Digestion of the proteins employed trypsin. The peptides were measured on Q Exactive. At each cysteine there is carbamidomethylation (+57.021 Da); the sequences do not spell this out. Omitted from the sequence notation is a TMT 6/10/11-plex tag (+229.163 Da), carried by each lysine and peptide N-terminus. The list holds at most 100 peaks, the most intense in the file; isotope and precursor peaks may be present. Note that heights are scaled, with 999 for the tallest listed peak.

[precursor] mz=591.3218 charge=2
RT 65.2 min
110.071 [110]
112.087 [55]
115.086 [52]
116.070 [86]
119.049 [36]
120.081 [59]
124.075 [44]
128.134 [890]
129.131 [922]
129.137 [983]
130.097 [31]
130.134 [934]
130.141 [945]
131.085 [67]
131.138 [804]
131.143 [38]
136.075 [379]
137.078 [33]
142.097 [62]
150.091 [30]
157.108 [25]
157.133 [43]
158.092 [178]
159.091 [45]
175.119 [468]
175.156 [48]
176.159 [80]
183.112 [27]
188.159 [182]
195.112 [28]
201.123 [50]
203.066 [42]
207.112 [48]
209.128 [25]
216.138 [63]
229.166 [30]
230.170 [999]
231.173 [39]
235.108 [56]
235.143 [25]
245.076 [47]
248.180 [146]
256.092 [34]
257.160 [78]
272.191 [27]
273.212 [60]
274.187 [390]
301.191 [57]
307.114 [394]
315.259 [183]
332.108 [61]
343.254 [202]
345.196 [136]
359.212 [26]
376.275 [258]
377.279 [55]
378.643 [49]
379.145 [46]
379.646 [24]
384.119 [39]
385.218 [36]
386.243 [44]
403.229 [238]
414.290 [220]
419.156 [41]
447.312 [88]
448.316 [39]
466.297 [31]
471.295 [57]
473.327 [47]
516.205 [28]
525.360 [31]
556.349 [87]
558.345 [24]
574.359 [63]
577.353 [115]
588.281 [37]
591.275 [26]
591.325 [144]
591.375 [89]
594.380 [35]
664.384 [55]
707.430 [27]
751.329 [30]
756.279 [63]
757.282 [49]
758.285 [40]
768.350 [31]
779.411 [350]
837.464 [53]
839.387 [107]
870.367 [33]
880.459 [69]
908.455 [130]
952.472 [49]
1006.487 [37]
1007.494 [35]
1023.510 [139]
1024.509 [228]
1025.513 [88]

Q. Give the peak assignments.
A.
- y1 +R, 175.119
- y2 +V, 274.187
- y3 +E, 403.229
- y6 +YSD, 768.350
- y7 +A, 839.387
- b1 +I, 343.254
- b2 +A, 414.290
- b3 +Y, 577.353
- b4 +S, 664.384
- b5 +D, 779.411
- b6 +E, 908.455
- y1-H2O, 157.108
- y1-NH3, 158.092
- y2-NH3, 257.160
- y3-H2O, 385.218
- y6-NH3, 751.329
- a1, 315.259
- a6, 880.459
- internal-SDE, 332.108
- imm. R-NH3, 112.087
- imm. Y, 136.075
- tag ion, 230.170
- reporter ion, 128.134
- reporter ion, 129.131
- reporter ion, 129.137
- reporter ion, 130.134
- reporter ion, 130.141
- reporter ion, 131.138
- reporter ion, 131.143
- imm. Y iso1, 137.078
- tag ion iso1, 231.173

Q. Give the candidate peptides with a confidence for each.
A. IAYSDEVR
Reliability: secure, 99%
Close rivals: none found

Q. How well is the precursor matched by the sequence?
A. Compared with the calculated m/z (591.3218), the error amounts to 0.0 ppm.

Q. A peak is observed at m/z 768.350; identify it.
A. The peak at m/z 768.350 belongs to y6, i.e. the last 6 residues (YSDEVR), charge 1+.

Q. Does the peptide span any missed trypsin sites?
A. No missed sites.

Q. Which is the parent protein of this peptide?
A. Vesicle transport through interaction with t-SNAREs homolog 1A (VTI1A, Q96AJ9), residues 93 to 100.